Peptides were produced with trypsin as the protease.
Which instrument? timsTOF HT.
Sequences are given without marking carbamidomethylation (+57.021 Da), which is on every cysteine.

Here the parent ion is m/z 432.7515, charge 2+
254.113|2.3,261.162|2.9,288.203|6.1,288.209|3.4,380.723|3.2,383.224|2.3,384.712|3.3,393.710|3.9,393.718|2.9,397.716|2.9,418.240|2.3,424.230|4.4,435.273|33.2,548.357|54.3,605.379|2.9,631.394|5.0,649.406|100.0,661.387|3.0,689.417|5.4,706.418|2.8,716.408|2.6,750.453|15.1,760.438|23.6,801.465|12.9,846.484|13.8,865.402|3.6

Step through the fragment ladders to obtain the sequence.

The neutral mass calculated from the precursor m/z 432.7515 and charge 2+ is 863.488 Da.

y ladder, starting at 19.018 for water plus a proton, read from the C-terminus:
y2 288.203: +269.185 = a gap, perhaps L/I + R
y3 435.273: +147.070 = F
y4 548.357: +113.084 = L/I
y5 649.406: +101.049 = T
y6 750.453: +101.047 = T
Going from the last y ion to the whole peptide (MH+): 114.04 = N

That gives NTTLF(269.185 Da); these steps do not settle the rest. Any L could be I.

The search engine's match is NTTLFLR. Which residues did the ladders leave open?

269.185 = LR (calculated 269.185)
Peptide mass: 863.487 Da (calculated).

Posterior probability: 99%
Fragment assignments: 261.162 internal LF, 288.203 y2, 435.273 y3, 548.357 y4, 631.394 y5-H2O, 649.406 y5, 750.453 y6